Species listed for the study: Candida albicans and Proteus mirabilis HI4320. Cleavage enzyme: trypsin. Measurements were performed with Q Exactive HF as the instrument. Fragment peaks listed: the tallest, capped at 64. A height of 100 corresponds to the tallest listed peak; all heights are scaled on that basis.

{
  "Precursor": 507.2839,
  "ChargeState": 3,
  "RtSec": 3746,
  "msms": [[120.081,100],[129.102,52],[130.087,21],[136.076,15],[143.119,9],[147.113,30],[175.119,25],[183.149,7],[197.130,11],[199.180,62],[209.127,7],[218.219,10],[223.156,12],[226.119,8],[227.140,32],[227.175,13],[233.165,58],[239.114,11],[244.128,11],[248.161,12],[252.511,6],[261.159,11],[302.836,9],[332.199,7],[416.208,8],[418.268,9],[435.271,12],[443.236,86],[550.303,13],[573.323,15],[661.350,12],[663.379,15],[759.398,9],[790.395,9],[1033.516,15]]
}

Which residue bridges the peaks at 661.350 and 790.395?
Subtraction gives 129.045, which matches the residue mass of glutamate (E) (129.043).

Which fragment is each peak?
120.08: immonium F
129.10: y1-H2O
130.09: y1-NH3
147.11: y1
199.18: a2
227.18: b2
248.16: y2
418.27: y4
661.35: y6
790.40: y7
1033.52: y9

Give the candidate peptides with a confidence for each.
IIFIDKENEGLTK (confidence 0.99)

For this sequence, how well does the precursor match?
Calculation gives m/z 507.2837, hence an error of +0.3 ppm.

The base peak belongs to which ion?
The signal at m/z 120.081 corresponds to immonium F, namely the immonium ion of phenylalanine.